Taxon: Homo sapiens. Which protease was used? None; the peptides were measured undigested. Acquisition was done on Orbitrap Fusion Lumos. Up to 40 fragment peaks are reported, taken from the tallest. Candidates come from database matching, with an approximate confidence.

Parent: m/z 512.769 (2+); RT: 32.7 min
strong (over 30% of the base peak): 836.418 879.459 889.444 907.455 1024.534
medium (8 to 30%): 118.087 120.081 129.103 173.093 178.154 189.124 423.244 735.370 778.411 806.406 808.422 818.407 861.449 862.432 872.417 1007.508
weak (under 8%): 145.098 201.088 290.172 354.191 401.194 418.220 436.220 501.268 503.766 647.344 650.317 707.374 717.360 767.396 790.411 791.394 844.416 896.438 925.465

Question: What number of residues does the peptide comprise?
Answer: Its length is 9 residues.

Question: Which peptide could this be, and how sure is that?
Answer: KEKDSFTAV, probability 0.99

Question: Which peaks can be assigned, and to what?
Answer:
y1	118.087
y2	189.124
y3	290.172
y7	767.396
y8	896.438
b4	501.268
b6	735.370
b7	836.418
b8	907.455
b6-H2O	717.360
b7-H2O	818.407
b8-H2O	889.444
a6	707.374
a7	808.422
a8	879.459
precursor-H2O^2+	503.766
precursor	1024.534
int TA-CO	145.098
int TA	173.093
Imm-F	120.081

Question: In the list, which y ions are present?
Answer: y1, y2, y3, y7 and y8.

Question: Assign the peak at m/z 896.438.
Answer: The signal at m/z 896.438 corresponds to y8, namely the last 8 residues (EKDSFTAV), charge 1+.